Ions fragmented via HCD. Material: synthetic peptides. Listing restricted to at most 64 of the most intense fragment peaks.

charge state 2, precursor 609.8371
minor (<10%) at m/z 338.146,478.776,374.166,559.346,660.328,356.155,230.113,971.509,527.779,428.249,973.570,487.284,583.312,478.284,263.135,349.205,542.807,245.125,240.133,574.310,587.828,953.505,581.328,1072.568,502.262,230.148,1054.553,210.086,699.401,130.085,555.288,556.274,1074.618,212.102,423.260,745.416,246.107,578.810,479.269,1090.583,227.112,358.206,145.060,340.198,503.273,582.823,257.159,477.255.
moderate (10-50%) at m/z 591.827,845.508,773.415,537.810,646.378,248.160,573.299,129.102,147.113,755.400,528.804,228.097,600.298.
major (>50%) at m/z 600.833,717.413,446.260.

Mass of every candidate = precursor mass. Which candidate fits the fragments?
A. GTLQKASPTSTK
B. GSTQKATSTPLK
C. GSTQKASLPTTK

C.

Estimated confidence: secure, 99%
Interpreted peaks: {"y1-18": 129.102, "y1-17": 130.085, "b2": 145.060, "y1": 147.113, "internal TQ-18": 212.102, "b3-18": 228.097, "internal TQ": 230.113, "y2-18": 230.148, "b3": 246.107, "y2": 248.160, "internal QK": 257.159, "internal TQK-18": 340.198, "y3": 349.205, "b4-18": 356.155, "internal TQK": 358.206, "b4": 374.166, "y8(2+)": 423.260, "y4-18": 428.249, "y4": 446.260, "b10-18(2+)": 477.255, "y9-18(2+)": 478.284, "y9-17(2+)": 478.776, "y9(2+)": 487.284, "b5": 502.262, "b11-18(2+)": 527.779, "y10-18(2+)": 528.804, "y10(2+)": 537.810, "b6-18": 555.288, "b6-17": 556.274, "y5": 559.346, "b6": 573.299, "y11(2+)": 581.328, "precursor-18(2+)": 600.833, "y6": 646.378, "b7": 660.328, "y7-18": 699.401, "y7": 717.413, "a8": 745.416, "b8-18": 755.400, "b8": 773.415, "y8": 845.508, "b10-18": 953.505, "b10": 971.509, "y9": 973.570, "b11-18": 1054.553, "b11": 1072.568, "y10": 1074.618}